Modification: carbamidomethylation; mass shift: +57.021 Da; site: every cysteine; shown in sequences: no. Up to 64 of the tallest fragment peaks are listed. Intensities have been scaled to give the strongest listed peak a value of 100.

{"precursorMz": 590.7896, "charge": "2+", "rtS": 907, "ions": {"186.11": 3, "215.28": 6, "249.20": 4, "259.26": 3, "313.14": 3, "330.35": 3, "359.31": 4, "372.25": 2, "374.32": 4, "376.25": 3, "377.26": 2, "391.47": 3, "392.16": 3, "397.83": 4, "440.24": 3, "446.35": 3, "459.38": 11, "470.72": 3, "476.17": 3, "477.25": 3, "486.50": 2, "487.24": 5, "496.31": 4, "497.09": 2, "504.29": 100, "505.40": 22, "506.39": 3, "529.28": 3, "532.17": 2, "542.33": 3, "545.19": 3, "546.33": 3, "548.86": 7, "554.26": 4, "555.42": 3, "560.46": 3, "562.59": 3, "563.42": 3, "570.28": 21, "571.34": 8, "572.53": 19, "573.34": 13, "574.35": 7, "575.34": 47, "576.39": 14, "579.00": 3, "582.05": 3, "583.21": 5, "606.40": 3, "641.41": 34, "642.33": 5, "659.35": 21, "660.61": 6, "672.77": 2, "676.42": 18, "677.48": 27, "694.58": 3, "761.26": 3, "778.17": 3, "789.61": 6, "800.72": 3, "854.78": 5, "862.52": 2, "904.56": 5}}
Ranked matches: {"EFDLTAPMTR": "very strong"}
Modifications: none
Mass error: +4.4 ppm
Bond coverage: 5 of 9
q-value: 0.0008
Order not shown by the fragments: E1-F2, P7-R10
Peak assignments: 504.29 is y(4) | 575.34 is y(5) | 676.42 is y(6) | 789.61 is y(7) | 904.56 is y(8) | 392.16 is b(3) | 606.40 is b(5) | 677.48 is b(6) | 374.32 is b(3)-H2O | 249.20 is a(2) | 659.35 is b(6)-H2O or y(6)-NH3 | 576.39 is y(5) 13C

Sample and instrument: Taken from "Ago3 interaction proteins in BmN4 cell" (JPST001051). Sample from Bombyx mori. Experimental condition: strain: BmN4; material: cell lysate; extract: anti-Ago3 immunoprecipitate. Peptides were produced with trypsin as the protease. Setup: LTQ Orbitrap Velos, CID. Expect fragment mass errors of up to 0.5 m/z.